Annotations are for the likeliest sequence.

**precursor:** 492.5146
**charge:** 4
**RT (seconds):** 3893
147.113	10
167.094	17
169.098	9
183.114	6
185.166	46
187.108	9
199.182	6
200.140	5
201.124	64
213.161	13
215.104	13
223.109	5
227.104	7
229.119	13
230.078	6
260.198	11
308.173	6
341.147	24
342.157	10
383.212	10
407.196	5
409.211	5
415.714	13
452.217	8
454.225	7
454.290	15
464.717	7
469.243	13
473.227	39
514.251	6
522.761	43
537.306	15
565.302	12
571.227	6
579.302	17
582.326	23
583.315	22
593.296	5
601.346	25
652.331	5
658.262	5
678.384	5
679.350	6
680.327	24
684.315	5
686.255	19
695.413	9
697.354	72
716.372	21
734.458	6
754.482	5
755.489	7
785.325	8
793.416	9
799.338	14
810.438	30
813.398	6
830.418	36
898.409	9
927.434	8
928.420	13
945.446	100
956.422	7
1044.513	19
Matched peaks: {"147.113": "y1 +K", "260.198": "y2 +I", "601.346": "y4 +FH(+57.02)", "716.372": "y5 +D", "830.418": "y6 +N", "415.714": "y6++", "945.446": "y7 +D", "473.227": "y7++", "1044.513": "y8 +V", "522.761": "y8++", "579.302": "y9++ +L", "229.119": "b2 +DL", "583.315": "b5 +KPE", "697.354": "b6 +N", "810.438": "b7 +I", "813.398": "y6-NH3", "407.196": "y6-NH3++", "927.434": "y7-H2O", "928.420": "y7-NH3", "464.717": "y7-NH3++", "514.251": "y8-NH3++", "565.302": "b5-H2O", "679.350": "b6-H2O", "680.327": "b6-NH3", "793.416": "b7-NH3", "201.124": "a2", "185.166": "internal LV-CO", "187.108": "internal VD-CO", "213.161": "internal LV", "215.104": "internal VD", "227.104": "internal PE", "230.078": "internal DN", "308.173": "internal H(+57.02)I", "341.147": "internal PEN", "342.157": "internal FH(+57.02)", "469.243": "internal KPEN", "571.227": "internal NDFH(+57.02)"}
Peptide: DLKPENILVDNDFH(+57.02)IK (70%)

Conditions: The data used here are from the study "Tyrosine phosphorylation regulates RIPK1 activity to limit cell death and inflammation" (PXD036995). The sample material stems from Homo sapiens. Sample details: strain: HEK293T; material: cells; genotype: overexpression of Flag-tagged human RIPK1; treatment: anti-Flag pull-down of Flag-RIPK1; extract: anti-Flag immunoprecipitate, in-gel tryptic digest. Peptides were produced with trypsin as the protease. Spectra were acquired by HCD fragmentation; the instrument was Orbitrap Fusion.